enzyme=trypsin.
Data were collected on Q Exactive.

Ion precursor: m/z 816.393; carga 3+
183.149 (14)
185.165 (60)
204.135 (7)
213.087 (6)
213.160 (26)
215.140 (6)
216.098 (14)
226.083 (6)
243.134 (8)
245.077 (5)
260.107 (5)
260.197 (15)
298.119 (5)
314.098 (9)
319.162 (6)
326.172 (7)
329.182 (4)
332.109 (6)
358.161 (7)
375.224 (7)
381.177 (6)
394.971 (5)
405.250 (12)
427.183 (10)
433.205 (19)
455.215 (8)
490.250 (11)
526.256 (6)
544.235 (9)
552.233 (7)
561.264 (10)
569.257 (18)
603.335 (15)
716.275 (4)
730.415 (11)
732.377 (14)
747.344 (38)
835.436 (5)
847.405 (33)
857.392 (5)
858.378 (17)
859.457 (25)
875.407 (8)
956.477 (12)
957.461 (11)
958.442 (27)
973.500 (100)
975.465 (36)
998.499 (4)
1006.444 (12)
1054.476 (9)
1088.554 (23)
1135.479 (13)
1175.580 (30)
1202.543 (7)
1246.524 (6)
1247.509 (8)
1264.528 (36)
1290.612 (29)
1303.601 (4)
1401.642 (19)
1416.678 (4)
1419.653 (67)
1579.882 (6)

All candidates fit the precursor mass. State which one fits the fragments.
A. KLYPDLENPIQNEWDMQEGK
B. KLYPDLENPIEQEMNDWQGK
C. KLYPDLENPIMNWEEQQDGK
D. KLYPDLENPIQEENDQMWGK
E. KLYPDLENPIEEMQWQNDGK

Option E: KLYPDLENPIEEMQWQNDGK. b and y ions that find a matching peak: 6 for A, 8 for B, 7 for C, 6 for D and 13 for E.

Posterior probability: 0.99
Assignments: 204.135 is y2; 319.162 is y3; 326.172 is internal-PDL; 358.161 is internal-DLE; 405.250 is b3; 433.205 is y4; 455.215 is internal-PDLE; 544.235 is y5-NH3; 561.264 is y5; 569.257 is internal-PDLEN; 730.415 is b6; 747.344 is y6; 857.392 is y7-H2O; 858.378 is y7-NH3; 859.457 is b7; 875.407 is y7; 956.477 is b8-NH3; 973.500 is b8; 1006.444 is y8; 1135.479 is y9; 1246.524 is y10-H2O; 1247.509 is y10-NH3; 1264.528 is y10